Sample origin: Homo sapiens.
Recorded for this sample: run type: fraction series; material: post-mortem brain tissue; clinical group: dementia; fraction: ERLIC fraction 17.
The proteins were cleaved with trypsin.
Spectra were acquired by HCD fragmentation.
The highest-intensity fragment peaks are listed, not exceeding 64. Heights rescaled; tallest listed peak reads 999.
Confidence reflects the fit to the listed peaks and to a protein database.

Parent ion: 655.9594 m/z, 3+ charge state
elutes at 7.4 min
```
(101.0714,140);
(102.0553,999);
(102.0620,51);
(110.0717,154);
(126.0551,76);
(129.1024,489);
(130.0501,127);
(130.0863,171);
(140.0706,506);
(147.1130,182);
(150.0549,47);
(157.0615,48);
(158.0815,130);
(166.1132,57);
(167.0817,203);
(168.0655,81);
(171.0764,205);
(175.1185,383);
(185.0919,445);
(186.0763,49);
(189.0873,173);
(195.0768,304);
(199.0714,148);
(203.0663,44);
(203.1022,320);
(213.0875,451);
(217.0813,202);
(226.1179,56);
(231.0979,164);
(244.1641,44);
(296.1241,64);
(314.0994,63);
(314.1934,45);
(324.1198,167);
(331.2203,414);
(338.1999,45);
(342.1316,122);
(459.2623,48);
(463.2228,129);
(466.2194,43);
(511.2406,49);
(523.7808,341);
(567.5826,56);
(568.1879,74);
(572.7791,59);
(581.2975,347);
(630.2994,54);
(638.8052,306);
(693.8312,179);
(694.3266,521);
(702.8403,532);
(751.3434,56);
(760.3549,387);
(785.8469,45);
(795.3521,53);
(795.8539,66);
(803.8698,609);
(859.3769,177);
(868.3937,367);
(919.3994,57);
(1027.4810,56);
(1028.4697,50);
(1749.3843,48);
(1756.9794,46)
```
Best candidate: ETESDQDDEIEKTDRR
Confidence: very high
Other possibilities: none found
Molecular formula: C76H124N24O37 | Calculated monoisotopic mass: 1964.8559 Da | Precursor error: +0.2 ppm | Organism: Homo sapiens | Order not shown by the fragments: E1-T2, I10-E11, K12-D14
Fragment assignments:
175.1185,y1 +R
331.2203,y2 +R
166.1132,y2^2
338.1999,y5^2 +KTD
459.2623,y7^2 +IE
523.7808,y8^2 +E
581.2975,y9^2 +D
638.8052,y10^2 +D
702.8403,y11^2 +Q
760.3549,y12^2 +D
803.8698,y13^2 +S
868.3937,y14^2 +E
231.0979,b2 +ET
314.1934,y2-NH3
572.7791,y9-NH3^2
630.2994,y10-NH3^2
693.8312,y11-H2O^2
694.3266,y11-NH3^2
751.3434,y12-H2O^2
795.3521,y13-NH3^2
859.3769,y14-H2O^2
213.0875,b2-H2O
342.1316,b3-H2O
102.0553,a1
203.1022,a2
189.0873,ES-CO internal
199.0714,ES-H2O internal
203.0663,SD internal
217.0813,ES internal
101.0714,Imm-Q
795.8539,y13-NH3^2 M+1